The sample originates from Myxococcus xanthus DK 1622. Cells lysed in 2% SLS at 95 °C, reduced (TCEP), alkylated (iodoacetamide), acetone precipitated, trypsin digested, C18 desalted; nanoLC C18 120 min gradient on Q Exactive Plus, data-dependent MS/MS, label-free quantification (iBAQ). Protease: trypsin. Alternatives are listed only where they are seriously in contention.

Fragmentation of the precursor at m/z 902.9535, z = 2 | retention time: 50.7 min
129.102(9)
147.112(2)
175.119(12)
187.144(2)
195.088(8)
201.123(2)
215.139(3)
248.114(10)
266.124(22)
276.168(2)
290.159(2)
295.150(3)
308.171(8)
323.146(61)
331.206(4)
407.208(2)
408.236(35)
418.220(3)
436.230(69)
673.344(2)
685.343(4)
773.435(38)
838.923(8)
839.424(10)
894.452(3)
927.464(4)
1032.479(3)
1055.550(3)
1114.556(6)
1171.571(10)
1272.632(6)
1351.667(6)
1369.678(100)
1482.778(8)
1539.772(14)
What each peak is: 175.119 y1, 276.168 y2, 407.208 y3, 773.435 y7, 1114.556 y10, 1171.571 y11, 1272.632 y12, 1369.678 y13, 685.343 y13^2, 1482.778 y14, 1539.772 y15, 838.923 y16^2, 266.124 b3, 323.146 b4, 436.230 b5, 1032.479 b11, 1351.667 y13-18, 248.114 b3-18, 418.220 b5-18, 673.344 b8-18, 295.150 a4, 408.236 a5, 195.088 internal-HG, 308.171 internal-HGL, 839.424 y16^2 M+1
ID: GAHGLPTGPEDGPVLMTR
Chance of being right: 99%
Molecular formula: C77H125N23O25S; Calculated monoisotopic mass: 1803.8938 Da; Explained intensity: 93%; From protein: Type I phosphodiesterase/nucleotide pyrophosphatase family protein (MXAN_4303, Q1D4E5); Position in protein: 414-431; Stretches of unproven order: G1-A2, P9-D11, G12-L15